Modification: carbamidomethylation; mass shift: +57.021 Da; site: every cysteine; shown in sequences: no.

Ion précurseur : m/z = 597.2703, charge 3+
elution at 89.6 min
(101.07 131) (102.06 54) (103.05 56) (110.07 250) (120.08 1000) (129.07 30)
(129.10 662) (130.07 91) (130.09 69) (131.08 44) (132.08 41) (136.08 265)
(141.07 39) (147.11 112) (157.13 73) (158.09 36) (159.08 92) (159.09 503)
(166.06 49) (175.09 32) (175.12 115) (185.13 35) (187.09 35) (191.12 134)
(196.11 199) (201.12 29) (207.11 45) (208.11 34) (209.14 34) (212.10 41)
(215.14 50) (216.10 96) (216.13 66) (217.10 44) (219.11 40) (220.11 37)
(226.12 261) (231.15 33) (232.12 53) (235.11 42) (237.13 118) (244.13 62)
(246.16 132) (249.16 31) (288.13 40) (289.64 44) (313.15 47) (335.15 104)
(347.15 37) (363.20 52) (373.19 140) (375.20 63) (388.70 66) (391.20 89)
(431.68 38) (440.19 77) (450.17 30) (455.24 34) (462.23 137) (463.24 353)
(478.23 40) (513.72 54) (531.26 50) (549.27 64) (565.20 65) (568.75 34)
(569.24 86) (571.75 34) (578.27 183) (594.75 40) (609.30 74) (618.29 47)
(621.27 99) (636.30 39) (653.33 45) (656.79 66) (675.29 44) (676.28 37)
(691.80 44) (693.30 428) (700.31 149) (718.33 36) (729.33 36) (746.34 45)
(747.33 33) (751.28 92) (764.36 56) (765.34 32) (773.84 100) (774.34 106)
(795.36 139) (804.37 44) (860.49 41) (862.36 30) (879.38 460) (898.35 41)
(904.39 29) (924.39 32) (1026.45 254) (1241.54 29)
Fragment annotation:
m/z 147.11: y1
m/z 463.24: y3
m/z 232.12: y3^2
m/z 578.27: y4
m/z 289.64: y4^2
m/z 693.30: y5
m/z 347.15: y5^2
m/z 879.38: y6
m/z 440.19: y6^2
m/z 1026.45: y7
m/z 513.72: y7^2
m/z 1241.54: y9
m/z 621.27: y9^2
m/z 656.79: y10^2
m/z 700.31: y11^2
m/z 773.84: y12^2
m/z 244.13: b2
m/z 391.20: b3
m/z 478.23: b4
m/z 549.27: b5
m/z 636.30: b6
m/z 764.36: b7
m/z 129.10: y1-18
m/z 130.09: y1-17
m/z 675.29: y5-18
m/z 431.68: y6-17^2
m/z 568.75: y8-18^2
m/z 569.24: y8-17^2
m/z 691.80: y11-17^2
m/z 226.12: b2-18
m/z 373.19: b3-18
m/z 531.26: b5-18
m/z 618.29: b6-18
m/z 746.34: b7-18
m/z 747.33: b7-17
m/z 216.13: a2
m/z 363.20: a3
m/z 131.08: internal-SA-28
m/z 141.07: internal-SA-18
m/z 159.08: internal-SA
m/z 207.11: internal-FS-28
m/z 216.10: internal-SQ
m/z 217.10: internal-FS-18
m/z 235.11: internal-FS
m/z 101.07: imm Q
m/z 120.08: imm F
m/z 159.09: imm W
m/z 774.34: y12^2+i
Possible identities:
1. (fo)-SKFSASQFWDDCRK	fairly high, 90%
Formula: C78H112N22O25S | Precursor error: +0.1 ppm | Bonds covered: 11 of 13 | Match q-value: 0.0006 | From protein: Long-chain fatty acid transport protein 2 (Slc27a2, O35488) | Protein positions: 290-303 | Taxon: Mus musculus | Observed mass: 1788.789 Da | Order not fixed by the main ion series: S1-K2, C12-R13

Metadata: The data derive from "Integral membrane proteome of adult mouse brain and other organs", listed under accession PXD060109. The origin of the sample is Mus musculus. The peptides come from proteins digested with trypsin.